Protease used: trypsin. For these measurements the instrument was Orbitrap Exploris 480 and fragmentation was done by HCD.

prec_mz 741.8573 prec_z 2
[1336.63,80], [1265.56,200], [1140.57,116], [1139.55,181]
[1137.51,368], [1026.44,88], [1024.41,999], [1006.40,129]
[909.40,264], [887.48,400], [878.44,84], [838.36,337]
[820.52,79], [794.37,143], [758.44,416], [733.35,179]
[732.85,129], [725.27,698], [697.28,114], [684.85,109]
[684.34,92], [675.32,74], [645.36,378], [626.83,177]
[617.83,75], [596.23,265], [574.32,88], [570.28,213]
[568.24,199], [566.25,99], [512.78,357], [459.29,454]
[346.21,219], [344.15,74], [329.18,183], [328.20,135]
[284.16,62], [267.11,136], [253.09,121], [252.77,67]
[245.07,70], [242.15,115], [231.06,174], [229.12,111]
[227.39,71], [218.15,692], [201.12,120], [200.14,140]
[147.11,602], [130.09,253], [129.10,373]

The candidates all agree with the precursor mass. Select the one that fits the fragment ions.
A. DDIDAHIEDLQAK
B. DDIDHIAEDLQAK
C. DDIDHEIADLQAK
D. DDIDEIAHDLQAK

Candidate C.

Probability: 0.99
Fragment annotation: b9 = 1024.41, b6 = 725.27, y2 = 218.15, y1 = 147.11, y4 = 459.29, y7 = 758.44, y8 = 887.48, y6 = 645.36, y1-H2O = 129.10, b10 = 1137.51, y9^2+ = 512.78, b7 = 838.36, b5 = 596.23, b8 = 909.40, y1-NH3 = 130.09, y3 = 346.21, y10^2+ = 570.28, b11 = 1265.56, a5 = 568.24, y3-NH3 = 329.18, y10 = 1139.55, precursor-NH3^2+ = 733.35, y11^2+ = 626.83, b2 = 231.06, y2-H2O = 200.14, HE internal = 267.11, y3-H2O = 328.20, precursor-H2O^2+ = 732.85, b9-H2O = 1006.40, DH internal = 253.09, y2-NH3 = 201.12, LQ internal = 242.15, a6 = 697.28, DI internal = 229.12, y12^2+ M+1 = 684.85, y12^2+ = 684.34, y5 = 574.32, y11-H2O^2+ = 617.83, b3 = 344.15